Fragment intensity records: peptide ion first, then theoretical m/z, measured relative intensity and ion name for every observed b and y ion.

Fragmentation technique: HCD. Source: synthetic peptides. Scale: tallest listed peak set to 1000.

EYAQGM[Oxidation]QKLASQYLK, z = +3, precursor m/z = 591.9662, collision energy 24
147.113  26 [y1]
260.197  14 [y2]
293.113  63 [b2]
355.198  10 [y6++]
411.740  3 [y7++]
423.260  10 [y3]
475.787  32 [y8++]
539.816  22 [y9++]
551.319  13 [y4]
612.290  4 [b11++]
613.334  51 [y10++]
638.351  130 [y5]
641.845  1000 [y11++]
705.874  309 [y12++]
709.388  212 [y6]
741.393  623 [y13++]
822.472  67 [y7]
822.924  34 [y14++]
950.567  4 [y8]

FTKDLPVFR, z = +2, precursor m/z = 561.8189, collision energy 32
175.119  139 [y1]
249.123  135 [b2]
259.658  11 [y4++]
316.200  6 [y5++]
322.187  35 [y2]
377.218  22 [b3]
421.256  29 [y3]
437.761  534 [y7++]
488.285  283 [y8++]
492.245  163 [b4]
518.309  787 [y4]
605.329  72 [b5]
631.393  652 [y5]
746.420  1000 [y6]
801.451  15 [b7]
874.515  398 [y7]
975.562  76 [y8]

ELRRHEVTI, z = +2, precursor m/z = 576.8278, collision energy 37
132.102  215 [y1]
233.150  743 [y2]
346.701  296 [b5++]
411.222  625 [b6++]
455.764  469 [y7++]
511.281  394 [b8++]
512.307  1000 [y8++]
555.336  522 [b4]
598.320  189 [y5]
754.421  224 [y6]

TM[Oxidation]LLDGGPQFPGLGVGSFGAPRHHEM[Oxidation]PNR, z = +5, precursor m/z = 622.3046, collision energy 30
175.119  65 [y1]
249.090  88 [b2]
362.174  104 [b3]
386.215  30 [y3]
400.179  30 [y6++]
475.258  66 [b4]
488.902  24 [y12+++]
517.913  29 [y13+++]
533.250  22 [y4]
536.920  91 [y14+++]
569.943  38 [y15+++]
588.950  159 [y16+++]
590.285  90 [b5]
595.286  98 [y9++]
626.644  68 [y17+++]
630.804  20 [y10++]
645.652  85 [y18+++]
647.307  29 [b6]
659.315  203 [y11++]
678.003  1000 [y19+++]
704.328  211 [b7]
727.025  100 [y20+++]
732.849  75 [y12++]
776.365  69 [y13++]
804.876  407 [y14++]
854.410  82 [y15++]
882.921  165 [y16++]
929.440  132 [b9]
939.463  40 [y17++]
967.974  68 [y18++]
1076.508  35 [b10]

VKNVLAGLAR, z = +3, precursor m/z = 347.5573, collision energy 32
175.119  257 [y1]
180.124  20 [y3++]
228.171  96 [b2]
244.153  11 [y5++]
246.156  255 [y2]
342.214  204 [b3]
359.240  109 [y3]
416.262  751 [y4]
441.282  150 [b4]
487.299  1000 [y5]
554.366  23 [b5]
600.383  50 [y6]
699.451  22 [y7]
813.494  27 [y8]